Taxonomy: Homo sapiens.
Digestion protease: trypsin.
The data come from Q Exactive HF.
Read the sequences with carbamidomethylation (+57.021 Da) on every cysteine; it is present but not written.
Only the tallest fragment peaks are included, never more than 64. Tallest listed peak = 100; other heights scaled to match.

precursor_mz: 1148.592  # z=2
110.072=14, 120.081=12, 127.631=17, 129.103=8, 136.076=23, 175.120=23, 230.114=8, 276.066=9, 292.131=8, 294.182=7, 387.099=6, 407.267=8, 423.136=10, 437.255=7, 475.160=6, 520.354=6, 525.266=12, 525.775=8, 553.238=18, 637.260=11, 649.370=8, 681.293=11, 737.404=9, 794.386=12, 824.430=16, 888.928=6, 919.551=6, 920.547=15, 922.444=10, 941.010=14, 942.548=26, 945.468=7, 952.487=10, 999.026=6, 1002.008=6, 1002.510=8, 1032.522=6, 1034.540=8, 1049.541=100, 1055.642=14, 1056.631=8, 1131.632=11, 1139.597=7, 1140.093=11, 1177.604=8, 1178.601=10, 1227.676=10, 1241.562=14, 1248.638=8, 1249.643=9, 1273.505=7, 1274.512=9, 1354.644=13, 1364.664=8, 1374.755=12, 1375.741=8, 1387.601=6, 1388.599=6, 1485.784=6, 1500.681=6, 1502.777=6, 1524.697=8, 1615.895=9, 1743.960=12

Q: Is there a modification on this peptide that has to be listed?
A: Yes, the peptide is modified: deamidation on N4.

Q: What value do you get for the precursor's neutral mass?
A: It comes to 2295.169 Da, via (m/z − 1.00728) × 2.

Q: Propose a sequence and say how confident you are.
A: TQAN(+0.98)HGALQFGDIPTSHLLFK
ID confidence: high

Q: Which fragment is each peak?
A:
| m/z | ion |
|---|---|
| 294.182 | y_2 |
| 407.267 | y_3 |
| 520.354 | y_4 |
| 942.548 | y_8 |
| 1055.642 | y_9 |
| 1227.676 | y_11 |
| 1374.755 | y_12 |
| 1615.895 | y_14 |
| 1743.960 | y_16 |
| 941.010 | y_17++ |
| 230.114 | b_2 |
| 553.238 | b_5 |
| 681.293 | b_7 |
| 794.386 | b_8 |
| 922.444 | b_9 |
| 1241.562 | b_12 |
| 1354.644 | b_13 |
| 888.928 | b_17++ |
| 945.468 | b_18++ |
| 1002.008 | b_19++ |
| 129.103 | y_1-H2O |
| 1485.784 | y_13-NH3 |
| 1139.597 | p-H2O++ |
| 1140.093 | p-NH3++ |
| 649.370 | int PTSHLL |
| 110.072 | immonium H |
| 120.081 | immonium F |
| 1002.510 | b_19++ 13C |

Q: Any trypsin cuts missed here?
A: There are none.

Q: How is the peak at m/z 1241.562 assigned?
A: Identity of m/z 1241.562: b_12 - the first 12 residues (TQANHGALQFGD), charge 1+.

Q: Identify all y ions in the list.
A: y2, y3, y4, y8, y9, y11, y12, y14, y16 and y17.

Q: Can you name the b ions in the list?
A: b2, b5, b7, b8, b9, b12, b13, b17, b18 and b19.